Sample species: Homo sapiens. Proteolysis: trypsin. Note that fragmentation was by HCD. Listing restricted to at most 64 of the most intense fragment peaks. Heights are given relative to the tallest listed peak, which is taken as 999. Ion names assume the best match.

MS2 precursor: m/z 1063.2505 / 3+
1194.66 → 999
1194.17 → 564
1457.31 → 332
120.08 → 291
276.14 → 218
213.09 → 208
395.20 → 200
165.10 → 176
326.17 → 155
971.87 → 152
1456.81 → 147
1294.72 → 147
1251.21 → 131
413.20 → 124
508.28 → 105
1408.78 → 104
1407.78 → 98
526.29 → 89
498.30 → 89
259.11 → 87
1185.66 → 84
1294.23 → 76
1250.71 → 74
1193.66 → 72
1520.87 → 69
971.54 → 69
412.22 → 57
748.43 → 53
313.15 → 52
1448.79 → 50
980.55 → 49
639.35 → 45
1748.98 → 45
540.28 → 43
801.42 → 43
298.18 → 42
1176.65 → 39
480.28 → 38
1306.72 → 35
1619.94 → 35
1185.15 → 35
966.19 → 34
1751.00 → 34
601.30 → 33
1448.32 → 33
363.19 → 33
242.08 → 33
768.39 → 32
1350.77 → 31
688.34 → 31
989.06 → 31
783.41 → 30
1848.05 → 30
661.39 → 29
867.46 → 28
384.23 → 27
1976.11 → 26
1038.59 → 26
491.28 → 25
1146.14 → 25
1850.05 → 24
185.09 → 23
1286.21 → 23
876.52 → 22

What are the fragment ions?
1194.66: y22^2 isotope; 1194.17: y22^2; 1457.31: b27^2 isotope; 120.08: imm(F); 276.14: b2; 326.17: PDL internal; 971.87: y27^3 isotope; 1456.81: b27^2; 1294.72: y24^2 isotope; 1251.21: y23^2 isotope; 413.20: PDLS internal; 1408.78: y13 isotope; 1407.78: y13; 526.29: PDLSL internal; 259.11: b2-NH3; 1185.66: y22-NH3^2; 1294.23: y24^2; 1250.71: y23^2; 1193.66: y11; 1520.87: y14; 971.54: y27^3; 412.22: PTNV internal; 748.43: y7; 313.15: PTN internal; 639.35: PTNVQV internal; 1748.98: y16; 540.28: PTNVQ internal; 801.42: b7; 298.18: SLP internal; 480.28: y9-H2O^2; 1306.72: y12; 1619.94: y15; 1185.15: y22-H2O^2; 601.30: b5; 1448.32: y27-NH3^2; 363.19: y3; 1350.77: y25^2; 688.34: b6; 783.41: b7-H2O; 1848.05: y17; 661.39: y6; 1976.11: y18; 491.28: y4; 876.52: y8

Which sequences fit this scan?
- FQPDLSLPTNVQVEVITIESTKSGLKSEK - 99%